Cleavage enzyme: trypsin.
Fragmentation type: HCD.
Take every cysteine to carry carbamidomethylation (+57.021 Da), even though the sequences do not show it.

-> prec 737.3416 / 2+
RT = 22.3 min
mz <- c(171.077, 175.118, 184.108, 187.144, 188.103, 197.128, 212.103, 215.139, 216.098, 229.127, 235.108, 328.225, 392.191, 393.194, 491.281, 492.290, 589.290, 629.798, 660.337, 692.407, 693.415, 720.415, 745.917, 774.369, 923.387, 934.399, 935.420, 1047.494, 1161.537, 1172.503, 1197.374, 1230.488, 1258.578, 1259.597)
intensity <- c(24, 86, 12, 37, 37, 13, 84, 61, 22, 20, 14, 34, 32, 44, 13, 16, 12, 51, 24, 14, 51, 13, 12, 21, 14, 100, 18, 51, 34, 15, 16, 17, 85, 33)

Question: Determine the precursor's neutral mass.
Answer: The m/z less the proton mass (1.00728), all multiplied by 2, is 1472.669 Da.

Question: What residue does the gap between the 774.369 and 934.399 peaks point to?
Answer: The two peaks differ by 160.030; this matches cysteine (C) with carbamidomethylation, residue mass 160.031.

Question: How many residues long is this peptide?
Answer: 12 residues in total.

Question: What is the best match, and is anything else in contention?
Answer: NTPNICNNELER
Confidence in the match: confident, 99%

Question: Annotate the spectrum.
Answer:
934.399 → y7
175.118 → y1
1258.578 → y10
212.103 → int PN
629.798 → y10 2+
1047.494 → y8
188.103 → a2
1161.537 → y9
660.337 → y5
216.098 → b2
774.369 → y6
184.108 → int PN-CO